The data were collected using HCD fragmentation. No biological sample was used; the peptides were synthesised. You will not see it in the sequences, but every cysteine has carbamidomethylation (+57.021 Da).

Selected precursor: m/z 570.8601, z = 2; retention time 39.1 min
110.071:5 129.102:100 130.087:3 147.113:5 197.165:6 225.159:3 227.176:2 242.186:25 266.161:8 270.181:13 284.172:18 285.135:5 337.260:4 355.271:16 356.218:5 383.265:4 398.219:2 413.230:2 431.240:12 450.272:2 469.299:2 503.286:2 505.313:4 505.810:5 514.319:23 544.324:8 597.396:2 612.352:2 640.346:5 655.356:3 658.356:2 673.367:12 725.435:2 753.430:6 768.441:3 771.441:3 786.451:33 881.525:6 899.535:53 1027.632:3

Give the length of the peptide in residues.
The peptide has 9 residues.

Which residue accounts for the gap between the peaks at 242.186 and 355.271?
The separation is 113.085, consistent with leucine or isoleucine (L/I) at residue mass 113.084.

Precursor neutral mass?
A neutral mass of 1139.706 Da follows from (m/z − 1.00728) × 2.

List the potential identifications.
IKILEIFHK
Conf.: firm, 99%

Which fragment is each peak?
147.113 (y1), 284.172 (y2), 431.240 (y3), 544.324 (y4), 673.367 (y5), 786.451 (y6), 899.535 (y7), 450.272 (y7++), 1027.632 (y8), 514.319 (y8++), 242.186 (b2), 355.271 (b3), 597.396 (b5), 129.102 (y1-H2O), 130.087 (y1-NH3), 266.161 (y2-H2O), 413.230 (y3-H2O), 655.356 (y5-H2O), 768.441 (y6-H2O), 881.525 (y7-H2O), 505.313 (y8-H2O++), 505.810 (y8-NH3++), 225.159 (b2-NH3), 337.260 (b3-H2O), 227.176 (int IL), 285.135 (int FH), 356.218 (int ILE), 398.219 (int IFH), 469.299 (int ILEI), 503.286 (int LEIF), 110.071 (immonium H)

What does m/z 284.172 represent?
The signal at m/z 284.172 is annotated y2: the last 2 residues (HK), charge 1+.

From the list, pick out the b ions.
b2, b3 and b5.